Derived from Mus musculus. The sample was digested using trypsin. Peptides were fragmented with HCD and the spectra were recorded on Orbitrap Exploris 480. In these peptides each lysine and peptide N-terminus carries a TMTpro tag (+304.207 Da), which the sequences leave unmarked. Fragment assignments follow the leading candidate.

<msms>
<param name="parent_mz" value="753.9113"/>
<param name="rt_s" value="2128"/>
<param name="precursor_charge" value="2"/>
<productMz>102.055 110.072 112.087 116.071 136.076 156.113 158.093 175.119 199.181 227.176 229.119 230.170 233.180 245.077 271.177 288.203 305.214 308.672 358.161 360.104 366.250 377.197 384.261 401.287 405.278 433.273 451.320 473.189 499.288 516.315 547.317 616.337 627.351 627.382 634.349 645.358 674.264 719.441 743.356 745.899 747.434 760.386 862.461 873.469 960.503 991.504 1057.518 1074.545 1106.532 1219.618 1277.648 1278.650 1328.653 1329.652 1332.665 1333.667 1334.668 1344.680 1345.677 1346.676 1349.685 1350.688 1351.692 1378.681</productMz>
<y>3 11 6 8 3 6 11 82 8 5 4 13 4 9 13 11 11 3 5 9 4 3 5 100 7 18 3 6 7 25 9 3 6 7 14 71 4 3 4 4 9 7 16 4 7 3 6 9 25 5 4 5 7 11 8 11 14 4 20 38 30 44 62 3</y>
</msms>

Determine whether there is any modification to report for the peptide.
No, none.

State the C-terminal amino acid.
Residue: arginine (R).

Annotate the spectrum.
175.119 [y1 +R] | 288.203 [y2 +I] | 401.287 [y3 +L] | 516.315 [y4 +D] | 645.358 [y5 +E] | 760.386 [y6 +D] | 873.469 [y7 +L] | 960.503 [y8 +S] | 1074.545 [y9 +N] | 433.273 [b1 +Q] | 547.317 [b2 +N] | 634.349 [b3 +S] | 747.434 [b4 +L] | 862.461 [b5 +D] | 991.504 [b6 +E] | 1106.532 [b7 +D] | 1219.618 [b8 +L] | 158.093 [y1-NH3] | 271.177 [y2-NH3] | 384.261 [y3-NH3] | 499.288 [y4-NH3] | 627.351 [y5-H2O] | 743.356 [y6-NH3] | 1057.518 [y9-NH3] | 616.337 [b3-H2O] | 405.278 [a1] | 719.441 [a4] | 199.181 [int. LI-CO] | 227.176 [int. LI] | 229.119 [int. LD] | 245.077 [int. DE] | 358.161 [int. LDE] | 360.104 [int. DED] | 473.189 [int. LDED] | 102.055 [imm(E)] | 112.087 [imm(R-NH3)] | 305.214 [intact tag]

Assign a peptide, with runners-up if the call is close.
1. QNSLDEDLIR: 99%